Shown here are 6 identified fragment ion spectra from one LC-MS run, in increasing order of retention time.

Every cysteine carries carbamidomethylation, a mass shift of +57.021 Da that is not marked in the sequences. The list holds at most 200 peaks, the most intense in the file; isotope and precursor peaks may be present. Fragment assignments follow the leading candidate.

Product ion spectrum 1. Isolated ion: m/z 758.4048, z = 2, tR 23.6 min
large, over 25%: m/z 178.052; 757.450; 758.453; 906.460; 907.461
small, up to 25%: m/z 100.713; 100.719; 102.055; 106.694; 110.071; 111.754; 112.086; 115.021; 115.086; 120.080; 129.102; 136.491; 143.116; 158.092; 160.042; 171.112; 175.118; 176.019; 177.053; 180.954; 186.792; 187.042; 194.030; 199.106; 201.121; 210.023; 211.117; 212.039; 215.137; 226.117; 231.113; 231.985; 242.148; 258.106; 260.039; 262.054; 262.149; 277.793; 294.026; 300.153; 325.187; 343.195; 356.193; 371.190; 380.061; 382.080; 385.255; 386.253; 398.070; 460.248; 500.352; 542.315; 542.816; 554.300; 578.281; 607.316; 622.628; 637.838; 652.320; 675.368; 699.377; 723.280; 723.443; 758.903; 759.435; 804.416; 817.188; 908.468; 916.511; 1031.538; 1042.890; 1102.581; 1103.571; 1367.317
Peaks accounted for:
  102.06 immonium E
  112.09 immonium R-NH3
  115.09 a2
  158.09 y1-NH3
  175.12 y1
  242.15 b3
  262.15 y2
  325.19 b4-H2O
  343.20 b4
  637.84 y12++
  675.37 y6
  916.51 y8
  1031.54 y9
  1102.58 y10
Proposed sequence: AAVTAADQIGKVESR
Probability correct: 90%
Calculated mass: 1514.8053 Da

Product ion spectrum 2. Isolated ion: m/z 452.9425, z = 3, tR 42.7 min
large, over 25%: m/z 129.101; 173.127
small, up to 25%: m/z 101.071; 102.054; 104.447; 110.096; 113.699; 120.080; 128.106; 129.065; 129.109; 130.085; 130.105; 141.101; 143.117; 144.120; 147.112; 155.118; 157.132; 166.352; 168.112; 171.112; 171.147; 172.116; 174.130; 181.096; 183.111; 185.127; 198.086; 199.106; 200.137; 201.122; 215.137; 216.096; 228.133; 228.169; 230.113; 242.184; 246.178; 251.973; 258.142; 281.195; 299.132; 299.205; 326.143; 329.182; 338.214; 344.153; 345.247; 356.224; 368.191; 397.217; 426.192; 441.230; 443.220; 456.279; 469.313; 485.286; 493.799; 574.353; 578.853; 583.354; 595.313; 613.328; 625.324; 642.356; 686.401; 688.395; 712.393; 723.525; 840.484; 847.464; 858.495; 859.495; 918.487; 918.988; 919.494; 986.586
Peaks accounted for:
  101.07 immonium Q
  129.10 y1-H2O
  130.09 y1-NH3
  130.11 y1-H2O 13C
  143.12 internal LG-CO
  144.12 internal LG-CO 13C
  147.11 y1
  171.11 internal LG
  172.12 internal LG 13C
  173.13 y3++
  183.11 b2-H2O
  198.09 internal NT-H2O
  200.14 internal IN-CO
  201.12 b2
  216.10 internal NT
  228.13 internal IN
  228.17 y2-H2O
  230.11 internal TQ
  242.18 internal LK
  246.18 y2
  258.14 b3
  299.21 internal GLK
  326.14 internal NTQ-H2O
  329.18 internal INT
  344.15 internal NTQ
  345.25 y3
  356.22 internal GLKG
  443.22 internal NTQV
  456.28 y4-NH3
  485.29 y9-NH3++
  493.80 y9++
  574.35 y5
  578.85 y11++
  688.40 y6
  840.48 y8-H2O
  858.50 y8
  859.50 y8 13C
  986.59 y9
Proposed sequence: SLGLKGINTQVVK
Probability correct: 99%
Calculated mass: 1355.8136 Da

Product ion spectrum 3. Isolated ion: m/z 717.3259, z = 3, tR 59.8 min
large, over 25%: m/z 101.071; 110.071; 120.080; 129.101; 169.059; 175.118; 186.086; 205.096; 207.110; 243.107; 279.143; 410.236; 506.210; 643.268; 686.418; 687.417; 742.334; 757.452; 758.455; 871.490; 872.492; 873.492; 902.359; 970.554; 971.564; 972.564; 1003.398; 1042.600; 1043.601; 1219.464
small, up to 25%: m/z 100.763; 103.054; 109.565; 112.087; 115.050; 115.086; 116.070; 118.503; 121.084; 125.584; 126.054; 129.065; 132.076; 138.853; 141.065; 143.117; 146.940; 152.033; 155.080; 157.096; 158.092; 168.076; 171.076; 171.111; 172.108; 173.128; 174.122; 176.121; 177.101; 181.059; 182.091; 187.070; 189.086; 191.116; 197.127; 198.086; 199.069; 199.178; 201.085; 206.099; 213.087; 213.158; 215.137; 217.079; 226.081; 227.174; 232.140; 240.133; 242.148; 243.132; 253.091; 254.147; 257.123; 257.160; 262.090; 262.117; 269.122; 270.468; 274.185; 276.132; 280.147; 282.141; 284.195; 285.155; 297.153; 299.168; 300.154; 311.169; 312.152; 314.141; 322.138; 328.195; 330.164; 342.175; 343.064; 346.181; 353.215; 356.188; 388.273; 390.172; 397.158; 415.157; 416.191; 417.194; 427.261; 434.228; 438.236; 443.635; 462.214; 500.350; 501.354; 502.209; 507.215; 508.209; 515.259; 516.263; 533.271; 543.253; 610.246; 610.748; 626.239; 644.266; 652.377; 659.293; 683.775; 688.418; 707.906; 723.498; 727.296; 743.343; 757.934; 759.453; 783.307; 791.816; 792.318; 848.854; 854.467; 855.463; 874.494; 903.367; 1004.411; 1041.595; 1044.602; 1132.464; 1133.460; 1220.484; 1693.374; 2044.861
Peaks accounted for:
  101.07 immonium Q
  110.07 immonium H
  112.09 immonium R-NH3
  120.08 immonium F
  121.08 immonium F 13C
  129.10 a2
  157.10 b2
  158.09 y1-NH3
  175.12 y1
  176.12 y1 13C
  232.14 y2
  243.11 internal GQG
  257.16 a3
  284.20 internal GLL
  285.16 b3
  299.17 internal QGL
  312.15 internal LES-H2O
  322.14 y5++
  330.16 internal LES
  342.18 b4
  346.18 y3
  356.19 internal GQGL
  438.24 b5-NH3
  502.21 y8++
  506.21 y4
  507.22 y4 13C
  610.25 y10++
  610.75 y10++ 13C
  626.24 y5-NH3
  643.27 y5
  644.27 y5 13C
  683.78 y11++
  727.30 y12++
  742.33 y6
  743.34 y6 13C
  783.31 y13-NH3++
  791.82 y13++
  792.32 y13++ 13C
  902.36 y7
  903.37 y7 13C
  1132.46 y9
  1133.46 y9 13C
Proposed sequence: VGQGLLESFSETCVHCNGR
Probability correct: 99%
Calculated mass: 2148.9681 Da
Likely interfering peptide: FGGQAVNAGEILVR, 2+, precursor 715.89. Ions: b2 205.10, b3 262.12, y2 274.19, b4 390.17, y4 500.35, y6 686.42, y7 757.45, y8 871.49, y9 970.55, y10 1041.60

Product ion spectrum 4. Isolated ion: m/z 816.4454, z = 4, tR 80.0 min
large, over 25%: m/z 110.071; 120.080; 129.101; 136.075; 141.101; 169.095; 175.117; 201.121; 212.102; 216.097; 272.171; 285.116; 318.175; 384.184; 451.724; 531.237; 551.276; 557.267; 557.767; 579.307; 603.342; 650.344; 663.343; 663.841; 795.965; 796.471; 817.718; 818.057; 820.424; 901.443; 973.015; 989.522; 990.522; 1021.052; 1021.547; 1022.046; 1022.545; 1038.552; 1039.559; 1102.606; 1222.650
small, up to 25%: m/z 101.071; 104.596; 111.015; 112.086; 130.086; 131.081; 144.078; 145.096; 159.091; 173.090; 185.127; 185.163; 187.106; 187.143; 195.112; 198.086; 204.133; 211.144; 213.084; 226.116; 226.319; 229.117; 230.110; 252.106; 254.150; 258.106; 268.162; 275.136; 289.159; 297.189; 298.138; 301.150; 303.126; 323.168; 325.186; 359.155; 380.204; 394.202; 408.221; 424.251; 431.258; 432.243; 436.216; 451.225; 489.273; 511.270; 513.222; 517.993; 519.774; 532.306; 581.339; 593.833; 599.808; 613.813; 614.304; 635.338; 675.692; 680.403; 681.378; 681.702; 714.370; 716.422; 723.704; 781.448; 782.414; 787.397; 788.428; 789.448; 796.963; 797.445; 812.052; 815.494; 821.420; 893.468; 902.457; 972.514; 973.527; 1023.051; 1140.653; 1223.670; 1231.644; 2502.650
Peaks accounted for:
  101.07 immonium Q
  110.07 immonium H
  120.08 b2-H2O++
  129.10 y1-H2O
  130.09 y1-NH3
  187.11 y2-NH3
  204.13 y2
  212.10 internal GPG
  226.12 b5-NH3++
  258.11 internal AAD
  268.16 internal PGL
  301.15 y3-NH3
  318.18 y3
  323.17 internal PPAG
  325.19 internal GPGL
  359.16 internal TAAD
  394.20 b4-NH3
  431.26 y4
  451.23 b5-NH3
  511.27 b11-NH3++
  519.77 b11++
  532.31 y5
  551.28 internal PPAGVE
  581.34 b6
  603.34 y6
  680.40 b7
  716.42 y7
  781.45 b8
  972.51 y19++
  1021.05 y20++
  1021.55 y20++ 13C
  1022.05 y20++ 13C2
  1022.55 y20++ 13C3
  1038.55 b11
  1039.56 b11 13C
  1140.65 y11
Proposed sequence: KQGPGLVTAADIAPPAGVEVHNPDLVLATLNGK
Probability correct: 90%
Calculated mass: 3261.7721 Da

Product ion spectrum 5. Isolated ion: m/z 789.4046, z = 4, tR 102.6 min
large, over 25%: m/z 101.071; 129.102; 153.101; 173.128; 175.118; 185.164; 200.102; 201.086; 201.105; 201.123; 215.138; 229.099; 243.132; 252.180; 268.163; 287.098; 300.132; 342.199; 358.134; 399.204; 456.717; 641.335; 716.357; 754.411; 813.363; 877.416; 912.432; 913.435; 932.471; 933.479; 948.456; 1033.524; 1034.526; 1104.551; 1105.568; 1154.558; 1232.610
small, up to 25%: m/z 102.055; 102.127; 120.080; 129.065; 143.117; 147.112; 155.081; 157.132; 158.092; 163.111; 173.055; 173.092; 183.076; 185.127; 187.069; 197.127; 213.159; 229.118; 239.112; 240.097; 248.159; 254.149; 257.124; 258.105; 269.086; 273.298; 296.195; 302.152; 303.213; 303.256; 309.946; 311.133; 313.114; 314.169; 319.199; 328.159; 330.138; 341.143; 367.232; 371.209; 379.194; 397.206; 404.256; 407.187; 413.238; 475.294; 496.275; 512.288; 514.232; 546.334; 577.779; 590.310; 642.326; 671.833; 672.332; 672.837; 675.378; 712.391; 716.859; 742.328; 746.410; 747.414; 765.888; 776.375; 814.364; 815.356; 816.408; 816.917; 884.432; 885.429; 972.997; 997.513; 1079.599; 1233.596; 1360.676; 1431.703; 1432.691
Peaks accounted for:
  101.07 immonium Q
  102.06 immonium E
  158.09 y1-NH3
  173.06 b2
  175.12 y1
  240.10 internal GEA-H2O
  258.11 internal GEA
  269.09 b3-H2O
  287.10 b3
  302.15 internal MAV
  303.21 y2
  314.17 internal EAL
  328.16 internal AQQ
  330.14 a4
  342.20 internal VIE
  358.13 b4
  399.20 internal PMAV
  404.26 y3
  413.24 internal AVIE
  475.29 y4
  512.29 internal PMAVI
  546.33 y5
  671.83 y13-H2O++
  672.33 y13-H2O++ 13C
  672.84 y13-H2O++ 13C2
  675.38 y6
  716.36 y14++
  716.86 y14++ 13C
  746.41 y7
  747.41 y7 13C
  765.89 y15++
  816.41 y16++
  816.92 y16++ 13C
  932.47 y9
  933.48 y9 13C
  973.00 y19++
  1033.52 y10
  1034.53 y10 13C
  1104.55 y11
  1232.61 y12
  1360.68 y13
  1431.70 y14
Proposed sequence: GDNAPMAVIELVEALTVAQQATGEAEAATKR
Probability correct: 99%
Calculated mass: 3153.5976 Da

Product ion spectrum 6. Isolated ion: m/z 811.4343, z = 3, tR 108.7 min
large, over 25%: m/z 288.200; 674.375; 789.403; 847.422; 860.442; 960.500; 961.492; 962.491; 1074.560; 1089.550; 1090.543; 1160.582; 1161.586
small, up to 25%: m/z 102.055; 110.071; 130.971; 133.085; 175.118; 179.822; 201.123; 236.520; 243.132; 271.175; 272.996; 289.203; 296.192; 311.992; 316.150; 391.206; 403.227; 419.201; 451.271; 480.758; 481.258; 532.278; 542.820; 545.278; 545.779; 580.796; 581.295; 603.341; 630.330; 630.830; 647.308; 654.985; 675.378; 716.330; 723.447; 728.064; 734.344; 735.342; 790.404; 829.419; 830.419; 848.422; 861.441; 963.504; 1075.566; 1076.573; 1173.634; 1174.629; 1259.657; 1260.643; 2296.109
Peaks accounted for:
  102.06 immonium E
  110.07 immonium H
  175.12 y1
  201.12 internal SL
  243.13 internal LE
  271.18 y2-NH3
  288.20 y2
  289.20 y2 13C
  316.15 internal IDS
  391.21 a4
  403.23 y3
  419.20 b4
  480.76 b9++
  532.28 b5
  545.28 b10++
  545.78 b10++ 13C
  580.80 b11++
  581.30 b11++ 13C
  603.34 y5
  630.33 b12++
  630.83 b12++ 13C
  647.31 b6
  674.38 y6
  675.38 y6 13C
  716.33 b7-H2O
  734.34 b7
  735.34 b7 13C
  789.40 y7
  790.40 y7 13C
  829.42 b8-H2O
  830.42 b8-H2O 13C
  847.42 b8
  848.42 b8 13C
  860.44 y8
  861.44 y8 13C
  960.50 b9
  961.49 y9
  962.49 y9 13C
  1074.56 y10
  1075.57 y10 13C
  1076.57 y10 13C2
  1089.55 b10
  1160.58 b11
  1161.59 b11 13C
  1173.63 y11
  1174.63 y11 13C
  1259.66 b12
Proposed sequence: [Gln->pyro-Glu]-QGLHIDSLLEAVVLTADASLDLR
Probability correct: 99%
Calculated mass: 2431.2959 Da

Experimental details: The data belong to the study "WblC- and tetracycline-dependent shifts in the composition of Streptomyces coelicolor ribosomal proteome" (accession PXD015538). The sample comes from Streptomyces coelicolor A3(2). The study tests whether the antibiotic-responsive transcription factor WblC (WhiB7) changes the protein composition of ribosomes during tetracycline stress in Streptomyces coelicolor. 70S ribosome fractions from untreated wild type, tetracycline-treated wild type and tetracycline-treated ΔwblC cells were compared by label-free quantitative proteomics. Conditions of this sample: strain: A3(2); material: 70S ribosome fraction; genotype: wild type; treatment: untreated. Proteolysis was carried out with trypsin. Tandem mass spectra were obtained on Q Exactive by means of HCD fragmentation.